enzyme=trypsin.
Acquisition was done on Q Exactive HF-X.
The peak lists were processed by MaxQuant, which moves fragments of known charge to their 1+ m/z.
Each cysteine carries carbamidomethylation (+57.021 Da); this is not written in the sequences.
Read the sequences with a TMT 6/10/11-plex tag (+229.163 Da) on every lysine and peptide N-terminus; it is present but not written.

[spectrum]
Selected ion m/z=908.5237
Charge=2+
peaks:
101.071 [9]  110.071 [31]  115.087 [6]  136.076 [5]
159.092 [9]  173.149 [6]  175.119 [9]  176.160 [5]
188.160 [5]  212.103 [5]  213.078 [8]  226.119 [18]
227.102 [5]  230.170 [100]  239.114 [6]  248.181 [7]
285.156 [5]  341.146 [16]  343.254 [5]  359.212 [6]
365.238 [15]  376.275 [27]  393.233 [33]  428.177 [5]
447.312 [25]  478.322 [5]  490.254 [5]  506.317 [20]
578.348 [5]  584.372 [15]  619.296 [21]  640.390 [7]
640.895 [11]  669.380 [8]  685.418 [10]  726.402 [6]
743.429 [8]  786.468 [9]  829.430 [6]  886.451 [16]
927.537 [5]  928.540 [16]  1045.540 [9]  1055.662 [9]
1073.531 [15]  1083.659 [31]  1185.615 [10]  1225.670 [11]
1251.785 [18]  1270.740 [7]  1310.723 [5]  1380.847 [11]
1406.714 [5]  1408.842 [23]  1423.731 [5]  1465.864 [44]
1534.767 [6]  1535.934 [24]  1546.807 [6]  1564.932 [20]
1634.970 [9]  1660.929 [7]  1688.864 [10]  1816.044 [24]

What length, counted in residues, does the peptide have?
12 residues in total.

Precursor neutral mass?
1815.033 Da, the result of (m/z minus 1.00728) times 2.

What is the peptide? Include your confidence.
{"YIYGKPVQGVAY": "99%"}

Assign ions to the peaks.
1310.723 -> y10, 393.233 -> b1, 506.317 -> b2, 669.380 -> b3, 726.402 -> b4, 1083.659 -> b5, 640.390 -> b7(2+), 1634.970 -> b11, 365.238 -> a1, 478.322 -> a2, 1055.662 -> a5, 1816.044 -> precursor, 101.071 -> imm(Q), 136.076 -> imm(Y), 230.170 -> tag ion